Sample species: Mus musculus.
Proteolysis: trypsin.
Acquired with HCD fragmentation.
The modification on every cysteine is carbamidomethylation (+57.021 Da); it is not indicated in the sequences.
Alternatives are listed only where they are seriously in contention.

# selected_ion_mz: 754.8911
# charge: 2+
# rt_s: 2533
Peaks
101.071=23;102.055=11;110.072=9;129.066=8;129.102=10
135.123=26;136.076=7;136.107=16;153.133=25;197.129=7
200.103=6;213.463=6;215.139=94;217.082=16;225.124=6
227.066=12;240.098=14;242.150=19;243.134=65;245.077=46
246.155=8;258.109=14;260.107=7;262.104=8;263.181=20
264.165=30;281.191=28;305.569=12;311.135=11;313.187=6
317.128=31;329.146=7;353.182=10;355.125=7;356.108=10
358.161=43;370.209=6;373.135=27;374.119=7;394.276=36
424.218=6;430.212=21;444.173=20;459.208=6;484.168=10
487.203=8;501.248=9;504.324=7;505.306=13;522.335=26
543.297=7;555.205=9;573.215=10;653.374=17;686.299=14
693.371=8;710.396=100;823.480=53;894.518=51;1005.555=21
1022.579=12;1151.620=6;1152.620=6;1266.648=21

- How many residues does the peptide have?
  Number of residues: 13.

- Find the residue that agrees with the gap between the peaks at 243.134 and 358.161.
  Between the peaks lies a gap of 115.027, matching aspartate (D), for which the residue mass is 115.027.

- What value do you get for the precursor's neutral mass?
  M = (m/z − 1.00728) × 2 = 1507.768 Da.

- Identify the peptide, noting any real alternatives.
  IEDEQALGMQLQK(+6), probability 99%

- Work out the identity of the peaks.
  153.133 [y1] | 281.191 [y2] | 394.276 [y3] | 522.335 [y4] | 653.374 [y5] | 710.396 [y6] | 823.480 [y7] | 894.518 [y8] | 1022.579 [y9] | 1151.620 [y10] | 1266.648 [y11] | 243.134 [b2] | 358.161 [b3] | 487.203 [b4] | 686.299 [b6] | 135.123 [y1-H2O] | 136.107 [y1-NH3] | 263.181 [y2-H2O] | 264.165 [y2-NH3] | 504.324 [y4-H2O] | 505.306 [y4-NH3] | 693.371 [y6-NH3] | 1005.555 [y9-NH3] | 225.124 [b2-H2O] | 215.139 [a2] | 459.208 [a4] | 200.103 [internal QA] | 217.082 [internal ED-CO] | 227.066 [internal ED-H2O] | 240.098 [internal EQ-H2O] | 242.150 [internal QL] | 245.077 [internal ED] | 258.109 [internal EQ] | 260.107 [internal MQ] | 311.135 [internal EQA-H2O] | 313.187 [internal QAL] | 317.128 [internal GMQ] | 329.146 [internal EQA] | 355.125 [internal DEQ-H2O] | 356.108 [internal EDE-H2O] | 370.209 [internal QLQ] | 373.135 [internal DEQ] | 374.119 [internal EDE] | 430.212 [internal LGMQ] | 444.173 [internal DEQA] | 501.248 [internal MQLQ] | 101.071 [immonium Q] | 102.055 [immonium E] | 1152.620 [y10 isotope]

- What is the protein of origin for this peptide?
  Myosin-4 (Myh4, Q5SX39), residues 1098 to 1110; it is shared, with other genes numbering 1.

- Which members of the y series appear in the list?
  y1, y2, y3, y4, y5, y6, y7, y8, y9, y10 and y11.